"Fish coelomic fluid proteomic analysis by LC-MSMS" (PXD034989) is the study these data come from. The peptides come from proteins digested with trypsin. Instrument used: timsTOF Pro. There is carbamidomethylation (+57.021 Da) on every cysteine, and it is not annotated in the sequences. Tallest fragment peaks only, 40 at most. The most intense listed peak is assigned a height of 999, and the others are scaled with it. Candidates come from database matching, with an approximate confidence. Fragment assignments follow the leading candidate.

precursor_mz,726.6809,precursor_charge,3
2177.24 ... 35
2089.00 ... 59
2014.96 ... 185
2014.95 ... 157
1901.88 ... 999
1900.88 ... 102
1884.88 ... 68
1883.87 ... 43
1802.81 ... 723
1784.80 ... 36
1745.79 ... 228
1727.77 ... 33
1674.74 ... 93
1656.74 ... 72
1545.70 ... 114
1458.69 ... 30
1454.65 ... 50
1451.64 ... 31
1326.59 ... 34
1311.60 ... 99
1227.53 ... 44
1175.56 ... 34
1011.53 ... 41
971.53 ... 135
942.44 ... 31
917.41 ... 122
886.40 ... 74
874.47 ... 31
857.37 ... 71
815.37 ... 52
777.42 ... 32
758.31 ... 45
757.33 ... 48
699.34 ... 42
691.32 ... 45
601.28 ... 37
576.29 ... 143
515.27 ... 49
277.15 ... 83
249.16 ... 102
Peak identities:
ion	m/z
y4	576.29
y5	691.32
y7	917.41
y10	1311.60
y11	1458.69
y12	1545.70
y13	1674.74
y14	1745.79
y15	1802.81
y16	1901.88
y17	2014.96
b2	277.15
y13-H2O	1656.74
y14-H2O	1727.77
y15-H2O	1784.80
y16-H2O	1883.87
y16-H2O++	942.44
b15-NH3++	886.40
a2	249.16
y16-H2O isotope	1884.88
Proposed peptide: YLVGAESFHEKPEDWGWK [firm]
Molecular formula: C103H140N24O29 | Calculated monoisotopic mass: 2177.0218 Da | Explained intensity: 75% | Measured neutral mass: 2177.021 Da | Order not fixed by the main ion series: H9-K11, P12-E13, W15-K18